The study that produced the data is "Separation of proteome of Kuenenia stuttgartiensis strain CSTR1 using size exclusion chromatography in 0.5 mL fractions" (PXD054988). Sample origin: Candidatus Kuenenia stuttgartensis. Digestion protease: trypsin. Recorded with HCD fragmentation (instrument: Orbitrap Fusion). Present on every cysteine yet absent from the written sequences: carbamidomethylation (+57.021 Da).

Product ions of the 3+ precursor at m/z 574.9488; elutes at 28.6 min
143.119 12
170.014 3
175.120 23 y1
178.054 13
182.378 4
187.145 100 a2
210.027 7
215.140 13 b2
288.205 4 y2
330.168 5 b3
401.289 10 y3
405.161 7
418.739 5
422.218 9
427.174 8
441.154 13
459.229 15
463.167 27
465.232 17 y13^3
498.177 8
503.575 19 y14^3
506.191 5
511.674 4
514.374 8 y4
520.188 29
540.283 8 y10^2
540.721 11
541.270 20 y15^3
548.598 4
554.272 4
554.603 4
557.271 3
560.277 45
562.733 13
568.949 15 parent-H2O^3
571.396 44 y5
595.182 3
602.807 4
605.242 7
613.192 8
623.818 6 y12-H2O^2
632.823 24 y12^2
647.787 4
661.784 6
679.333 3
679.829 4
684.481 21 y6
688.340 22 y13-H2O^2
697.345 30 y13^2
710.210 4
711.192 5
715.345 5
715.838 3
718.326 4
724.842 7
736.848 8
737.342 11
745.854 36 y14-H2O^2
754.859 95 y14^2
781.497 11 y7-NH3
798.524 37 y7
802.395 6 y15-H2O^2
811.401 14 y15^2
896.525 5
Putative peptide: TLDEGQAGDNLGLLLR + a calcium ion in place of two protons (+37.947 Da) (site open) (highly likely, 90%)
Neutral mass: 1721.825 Da